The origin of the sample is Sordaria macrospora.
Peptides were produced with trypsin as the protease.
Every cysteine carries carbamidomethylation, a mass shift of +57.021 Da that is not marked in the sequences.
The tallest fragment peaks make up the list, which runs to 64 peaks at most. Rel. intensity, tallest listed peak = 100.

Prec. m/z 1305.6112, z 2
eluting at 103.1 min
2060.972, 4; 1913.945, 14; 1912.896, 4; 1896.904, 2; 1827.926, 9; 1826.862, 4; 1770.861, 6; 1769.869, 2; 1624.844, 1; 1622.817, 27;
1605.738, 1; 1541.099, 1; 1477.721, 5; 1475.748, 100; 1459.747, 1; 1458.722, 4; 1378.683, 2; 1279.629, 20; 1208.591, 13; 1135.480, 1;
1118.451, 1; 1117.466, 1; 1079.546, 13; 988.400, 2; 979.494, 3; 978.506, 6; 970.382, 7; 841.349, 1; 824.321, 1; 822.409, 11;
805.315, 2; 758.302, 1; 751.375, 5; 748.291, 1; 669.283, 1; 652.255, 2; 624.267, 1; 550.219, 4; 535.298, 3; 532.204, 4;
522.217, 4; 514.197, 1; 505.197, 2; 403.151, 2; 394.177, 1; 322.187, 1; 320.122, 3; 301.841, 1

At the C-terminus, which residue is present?
It is arginine (R).

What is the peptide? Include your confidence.
- TEN(deam)GFFSGFFPVAETGVASENVFR [fairly high]

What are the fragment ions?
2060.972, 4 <y19>; 1913.945, 14 <y18>; 1912.896, 4 <none>; 1896.904, 2 <y18-NH3>; 1827.926, 9 <none>; 1826.862, 4 <none>; 1770.861, 6 <none>; 1769.869, 2 <y16>; 1624.844, 1 <none>; 1622.817, 27 <y15>;
1605.738, 1 <none>; 1541.099, 1 <none>; 1477.721, 5 <none>; 1475.748, 100 <y14>; 1459.747, 1 <none>; 1458.722, 4 <y14-NH3>; 1378.683, 2 <y13>; 1279.629, 20 <y12>; 1208.591, 13 <y11>; 1135.480, 1 <b10>;
1118.451, 1 <b10-NH3>; 1117.466, 1 <b10-H2O>; 1079.546, 13 <y10>; 988.400, 2 <b9>; 979.494, 3 <none>; 978.506, 6 <y9>; 970.382, 7 <b9-H2O>; 841.349, 1 <b8>; 824.321, 1 <b8-NH3>; 822.409, 11 <y7>;
805.315, 2 <none>; 758.302, 1 <none>; 751.375, 5 <y6>; 748.291, 1 <none>; 669.283, 1 <none>; 652.255, 2 <none>; 624.267, 1 <none>; 550.219, 4 <b5>; 535.298, 3 <y4>; 532.204, 4 <b5-H2O>;
522.217, 4 <a5>; 514.197, 1 <none>; 505.197, 2 <none>; 403.151, 2 <b4>; 394.177, 1 <none>; 322.187, 1 <y2>; 320.122, 3 <internal N(deam)GF>; 301.841, 1 <none>

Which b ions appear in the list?
b4, b5, b8, b9 and b10.

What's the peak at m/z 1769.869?
m/z: 1769.869 | Ion: y16 | Description: the last 16 residues (FFPVAETGVASENVFR), charge 1+

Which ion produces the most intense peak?
It is y14 at m/z 1475.748: the last 14 residues (PVAETGVASENVFR), charge 1+.